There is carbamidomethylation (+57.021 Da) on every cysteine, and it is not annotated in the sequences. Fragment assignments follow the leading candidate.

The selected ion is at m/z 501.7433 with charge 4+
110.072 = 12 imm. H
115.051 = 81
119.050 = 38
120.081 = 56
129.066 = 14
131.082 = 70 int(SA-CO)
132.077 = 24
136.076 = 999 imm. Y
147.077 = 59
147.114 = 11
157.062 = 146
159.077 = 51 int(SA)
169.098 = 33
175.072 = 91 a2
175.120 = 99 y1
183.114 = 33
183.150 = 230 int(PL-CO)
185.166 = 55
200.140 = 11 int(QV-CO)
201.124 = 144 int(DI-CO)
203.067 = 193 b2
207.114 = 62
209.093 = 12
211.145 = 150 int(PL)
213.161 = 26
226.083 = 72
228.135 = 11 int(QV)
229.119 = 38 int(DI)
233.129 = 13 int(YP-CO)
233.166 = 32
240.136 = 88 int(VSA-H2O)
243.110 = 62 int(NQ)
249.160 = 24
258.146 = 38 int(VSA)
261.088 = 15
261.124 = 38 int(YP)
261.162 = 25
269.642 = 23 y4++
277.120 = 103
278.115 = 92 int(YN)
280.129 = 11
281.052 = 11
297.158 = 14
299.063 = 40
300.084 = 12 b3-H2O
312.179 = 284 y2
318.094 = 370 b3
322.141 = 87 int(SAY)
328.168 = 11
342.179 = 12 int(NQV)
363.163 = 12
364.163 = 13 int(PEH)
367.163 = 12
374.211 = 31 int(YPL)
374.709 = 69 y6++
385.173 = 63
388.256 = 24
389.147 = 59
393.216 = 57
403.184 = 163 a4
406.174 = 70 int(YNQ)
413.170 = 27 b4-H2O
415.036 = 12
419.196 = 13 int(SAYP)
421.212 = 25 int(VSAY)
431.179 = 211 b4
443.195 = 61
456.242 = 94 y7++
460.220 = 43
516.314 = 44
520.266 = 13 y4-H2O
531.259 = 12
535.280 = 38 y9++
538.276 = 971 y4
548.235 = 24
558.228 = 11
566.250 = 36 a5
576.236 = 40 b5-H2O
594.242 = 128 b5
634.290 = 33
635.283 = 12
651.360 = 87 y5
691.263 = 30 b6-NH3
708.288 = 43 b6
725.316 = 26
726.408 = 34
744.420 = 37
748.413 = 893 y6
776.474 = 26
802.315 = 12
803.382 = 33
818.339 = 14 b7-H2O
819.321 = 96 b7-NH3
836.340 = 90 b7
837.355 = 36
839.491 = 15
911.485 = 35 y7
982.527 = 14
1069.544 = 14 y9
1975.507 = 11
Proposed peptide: SDDIYNQVSAYPLPEHR
Estimated probability: 99%
Modifications: none
Mass error: +2.8 ppm
Cleavages seen: 13 of 16
Measured neutral mass: 2002.944 Da

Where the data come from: The sample was sourced from Homo sapiens. Proteins were proteolysed with trypsin. Fragmentation was carried out by HCD.